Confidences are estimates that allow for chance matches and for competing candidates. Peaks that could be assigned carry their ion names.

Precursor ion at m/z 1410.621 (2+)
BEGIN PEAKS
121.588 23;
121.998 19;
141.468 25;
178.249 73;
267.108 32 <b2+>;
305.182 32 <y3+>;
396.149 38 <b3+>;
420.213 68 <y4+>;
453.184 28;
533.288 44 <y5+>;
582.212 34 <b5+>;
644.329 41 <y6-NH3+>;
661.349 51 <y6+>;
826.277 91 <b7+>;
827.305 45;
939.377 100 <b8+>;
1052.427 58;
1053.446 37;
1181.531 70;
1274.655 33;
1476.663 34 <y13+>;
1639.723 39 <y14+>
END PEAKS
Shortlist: {"(+42.01)-SHEGEEDLLEYSDNEQEIQIDASK": "highly likely"}
Modifications: acetylation on the N-terminus | Formula: C117H178N30O51 | Intensity explained: 60% | Bond coverage: 11 of 23 | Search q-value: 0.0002 | Neutral mass: 2819.227 Da | Residues the ladder does not order: S1-H2, G4-E5, E6-D7, L9-E10, S12-I18, A22-K24

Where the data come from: Sample conditions: organism: Saccharomyces cerevisiae. Proteins were digested with trypsin. Fragmentation method: HCD.